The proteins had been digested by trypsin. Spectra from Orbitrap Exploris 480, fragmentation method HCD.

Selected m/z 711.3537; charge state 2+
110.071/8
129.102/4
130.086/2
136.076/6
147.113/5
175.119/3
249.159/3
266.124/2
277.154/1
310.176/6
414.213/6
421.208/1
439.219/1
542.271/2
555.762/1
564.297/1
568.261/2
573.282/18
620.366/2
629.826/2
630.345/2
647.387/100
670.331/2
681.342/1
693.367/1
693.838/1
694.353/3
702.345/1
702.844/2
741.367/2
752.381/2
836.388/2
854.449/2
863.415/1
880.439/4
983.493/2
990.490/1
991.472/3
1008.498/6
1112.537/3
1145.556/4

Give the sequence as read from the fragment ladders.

The neutral mass is 1420.693 Da for the 2+ precursor at m/z 711.3537.

The y ladder begins at 19.018 (water plus a proton) and is read from the C-terminus:
y1 147.113: +128.095 = K
y2 310.176: +163.063 = Y
y3 439.219: +129.043 = E
y4 568.261: +129.042 = E
y5 681.342: +113.081 = L/I
y6 752.381: +71.039 = A
y7 880.439: +128.058 = Q
y8 1008.498: +128.059 = Q
y9 1145.556: +137.058 = H
MH+ minus the last y ion: 276.14 = possibly L/I + Y (order not shown)

Here is the b series, read from the N-terminus and starting from a proton (1.007):
b2 277.154: +276.147 = possibly L/I + Y (order not shown)
b3 414.213: +137.059 = H
b4 542.271: +128.058 = Q
b5 670.331: +128.060 = Q
b6 741.367: +71.036 = A
b7 854.449: +113.082 = L/I
b8 983.493: +129.044 = E
b9 1112.537: +129.044 = E
Last b ion to whole peptide (MH+, less water): 291.15 = possibly K + Y (order not shown)

Sequence with mass gaps: <gap 276.147>HQQALEEYK. L stands for leucine or isoleucine, which have the same mass.

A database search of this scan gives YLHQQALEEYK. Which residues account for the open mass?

The gap of 276.147 is YL, calculated 276.147.
Whole peptide: calculated 1420.699 Da, measured 1420.693.

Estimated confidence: 99%
Peak annotations: 110.071 [immonium H] | 129.102 [y_1-18] | 130.086 [y_1-17] | 136.076 [immonium Y] | 147.113 [y_1] | 249.159 [a_2] | 266.124 [internal-HQ] | 277.154 [b_2] | 310.176 [y_2] | 414.213 [b_3] | 421.208 [y_3-18] | 439.219 [y_3] | 542.271 [b_4] | 568.261 [y_4] | 573.282 [y_9^2] | 629.826 [y_10^2] | 670.331 [b_5] | 681.342 [y_5] | 702.345 [parent-18^2] | 702.844 [parent-17^2] | 741.367 [b_6] | 752.381 [y_6] | 854.449 [b_7] | 863.415 [y_7-17] | 880.439 [y_7] | 983.493 [b_8] | 990.490 [y_8-18] | 991.472 [y_8-17] | 1008.498 [y_8] | 1112.537 [b_9] | 1145.556 [y_9]